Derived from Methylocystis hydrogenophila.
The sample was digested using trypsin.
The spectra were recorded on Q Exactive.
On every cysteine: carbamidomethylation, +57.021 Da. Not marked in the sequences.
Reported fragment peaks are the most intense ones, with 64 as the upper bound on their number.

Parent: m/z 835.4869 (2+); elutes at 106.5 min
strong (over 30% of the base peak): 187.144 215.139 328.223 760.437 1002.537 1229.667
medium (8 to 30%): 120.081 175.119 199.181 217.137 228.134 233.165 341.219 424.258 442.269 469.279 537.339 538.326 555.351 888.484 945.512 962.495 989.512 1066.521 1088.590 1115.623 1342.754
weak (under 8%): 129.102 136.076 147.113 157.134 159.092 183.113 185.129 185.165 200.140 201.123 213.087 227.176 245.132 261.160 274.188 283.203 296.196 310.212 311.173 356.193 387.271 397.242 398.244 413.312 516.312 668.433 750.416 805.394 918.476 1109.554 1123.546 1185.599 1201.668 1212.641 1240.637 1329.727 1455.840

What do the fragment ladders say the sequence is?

In neutral form, the 2+ precursor at m/z 835.4869 has a mass of 1668.959 Da.

We read the y series from the C-terminus, starting from water plus a proton (19.018):
y1 175.119: +156.101 = R
y2 274.188: +99.069 = V
y3 387.271: +113.083 = L/I
y4 516.312: +129.041 = E
y6 760.437: +244.125 = a gap that could be F + P, or L/I + M
y8 945.512: +185.075 = a gap that could be A + N, or G + Q
y9 1002.537: +57.025 = G
y10 1115.623: +113.086 = L/I
y11 1229.667: +114.044 = N
y12 1342.754: +113.087 = L/I
y13 1455.840: +113.086 = L/I
What remains between the final y ion and the whole peptide (MH+)? 214.13 = a gap that could be L/I + T

b series, read from the N-terminus, beginning at a proton (1.007):
b2 215.139: +214.132 = a gap that could be L/I + T
b3 328.223: +113.084 = L/I
b5 555.351: +227.128 = a gap that could be A + R, or L/I + N, or Q + V
b6 668.433: +113.082 = L/I

These singly charged ions give only part of the sequence: <gap 214.132>LLNLG<gap 185.075><gap 244.125>ELVR. L = Leu or Ile.

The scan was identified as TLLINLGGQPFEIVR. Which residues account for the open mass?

214.132 = TL (calculated 214.132)
185.075 = GQ (calculated 185.080)
244.125 = PF (calculated 244.121)
Its calculated mass is 1668.956 Da, and the precursor gives 1668.959.

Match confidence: near certain, 99%
Marked peaks: 120.081 Imm-F, 175.119 y1, 187.144 a2, 199.181 internal LL-CO, 200.140 internal IN-CO, 215.139 b2, 227.176 internal LL, 228.134 internal IN, 274.188 y2, 310.212 b3-H2O, 328.223 b3, 341.219 internal LIN, 356.193 internal LGGQ, 387.271 y3, 516.312 y4, 537.339 b5-H2O, 538.326 b5-NH3, 555.351 b5, 668.433 b6, 760.437 y6, 945.512 y8, 1002.537 y9, 1115.623 y10, 1212.641 y11-NH3, 1229.667 y11, 1342.754 y12, 1455.840 y13